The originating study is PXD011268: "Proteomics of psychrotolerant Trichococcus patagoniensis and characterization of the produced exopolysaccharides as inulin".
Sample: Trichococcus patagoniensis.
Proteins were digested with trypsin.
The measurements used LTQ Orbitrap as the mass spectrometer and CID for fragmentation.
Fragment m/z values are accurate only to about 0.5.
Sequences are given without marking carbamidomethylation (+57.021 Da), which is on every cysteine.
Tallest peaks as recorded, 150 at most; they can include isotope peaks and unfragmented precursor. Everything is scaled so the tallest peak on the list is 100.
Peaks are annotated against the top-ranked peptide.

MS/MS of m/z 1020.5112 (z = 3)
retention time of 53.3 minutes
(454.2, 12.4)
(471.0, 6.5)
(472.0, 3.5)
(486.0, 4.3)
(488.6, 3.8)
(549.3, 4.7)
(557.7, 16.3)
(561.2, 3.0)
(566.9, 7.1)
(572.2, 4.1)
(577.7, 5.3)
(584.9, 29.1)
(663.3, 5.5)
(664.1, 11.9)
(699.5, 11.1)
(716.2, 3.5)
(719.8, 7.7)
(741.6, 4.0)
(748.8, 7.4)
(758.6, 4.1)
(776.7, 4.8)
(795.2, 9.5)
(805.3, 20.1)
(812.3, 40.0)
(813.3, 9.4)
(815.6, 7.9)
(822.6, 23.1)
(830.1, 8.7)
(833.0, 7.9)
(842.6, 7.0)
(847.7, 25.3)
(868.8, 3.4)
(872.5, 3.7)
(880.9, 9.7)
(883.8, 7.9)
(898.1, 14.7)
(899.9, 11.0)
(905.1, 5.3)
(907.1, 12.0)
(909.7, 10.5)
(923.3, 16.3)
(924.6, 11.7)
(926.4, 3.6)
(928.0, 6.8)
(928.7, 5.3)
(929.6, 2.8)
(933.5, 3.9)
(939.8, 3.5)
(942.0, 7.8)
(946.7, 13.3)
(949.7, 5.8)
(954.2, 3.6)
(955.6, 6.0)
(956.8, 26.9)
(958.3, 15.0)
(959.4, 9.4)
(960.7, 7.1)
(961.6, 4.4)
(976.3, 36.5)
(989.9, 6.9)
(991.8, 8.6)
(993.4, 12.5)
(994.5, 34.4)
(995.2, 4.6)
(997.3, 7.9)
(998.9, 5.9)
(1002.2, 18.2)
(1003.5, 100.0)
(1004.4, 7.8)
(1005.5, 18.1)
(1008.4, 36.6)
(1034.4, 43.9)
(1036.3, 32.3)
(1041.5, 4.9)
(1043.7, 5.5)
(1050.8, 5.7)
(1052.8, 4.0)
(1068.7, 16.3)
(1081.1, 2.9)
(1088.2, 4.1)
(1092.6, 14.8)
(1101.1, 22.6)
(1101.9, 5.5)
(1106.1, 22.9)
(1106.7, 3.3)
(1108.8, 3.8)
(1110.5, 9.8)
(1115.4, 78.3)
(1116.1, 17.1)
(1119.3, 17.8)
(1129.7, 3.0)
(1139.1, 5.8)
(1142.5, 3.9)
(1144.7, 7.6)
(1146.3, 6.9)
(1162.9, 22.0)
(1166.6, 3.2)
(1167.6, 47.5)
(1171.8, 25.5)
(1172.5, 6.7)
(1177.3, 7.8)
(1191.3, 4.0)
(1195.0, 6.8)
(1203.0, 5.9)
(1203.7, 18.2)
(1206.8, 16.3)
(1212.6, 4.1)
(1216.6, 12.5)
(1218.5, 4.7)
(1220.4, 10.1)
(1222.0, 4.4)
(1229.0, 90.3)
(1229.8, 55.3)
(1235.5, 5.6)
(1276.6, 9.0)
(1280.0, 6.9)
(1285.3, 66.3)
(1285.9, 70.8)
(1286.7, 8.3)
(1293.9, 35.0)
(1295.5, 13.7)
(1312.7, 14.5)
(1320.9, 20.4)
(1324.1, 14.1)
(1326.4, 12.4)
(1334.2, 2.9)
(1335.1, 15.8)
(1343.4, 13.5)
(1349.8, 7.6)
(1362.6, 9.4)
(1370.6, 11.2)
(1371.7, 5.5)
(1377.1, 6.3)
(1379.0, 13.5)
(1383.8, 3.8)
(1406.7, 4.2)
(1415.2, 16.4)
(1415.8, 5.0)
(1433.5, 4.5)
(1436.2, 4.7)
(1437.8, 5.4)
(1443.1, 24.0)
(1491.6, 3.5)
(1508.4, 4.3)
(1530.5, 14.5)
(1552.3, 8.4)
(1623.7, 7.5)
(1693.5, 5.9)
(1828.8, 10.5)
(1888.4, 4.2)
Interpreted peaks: b18-H2O++ (1003.5) | y21++ (1229.0) | y19++ (1115.4) | y22++ (1285.9) | y18++ (1034.4) | b15++ (812.3) | y17++ (976.3) | b23++ (1293.9) | y9 (1036.3) | b26++ (1443.1) | y7 (822.6) | y7-NH3 (805.3) | b22-H2O++ (1203.7) | y25++ (1415.2) | y8 (923.3) | b9 (993.4) | y14++ (833.0) | b15 (1623.7) | b22++ (1212.6)
Candidate: ETSTALNLYDTDAIDRMILTGEYVAQR
Confidence: 98%
PTMs: none; Chemical formula: C131H211N35O47S; Mass error: +6.5 ppm; Bond coverage: 14 of 26; From protein: Oligopeptide transport system substrate-binding protein (C8U37_10833, A0A2T5IKW5); Neutral mass: 3058.512 Da; Residues whose order the peaks leave open: E1-T2, S3-A5, N7-L8, T11-A13, I14-D15, R16-I18, G21-E22, V24-Q26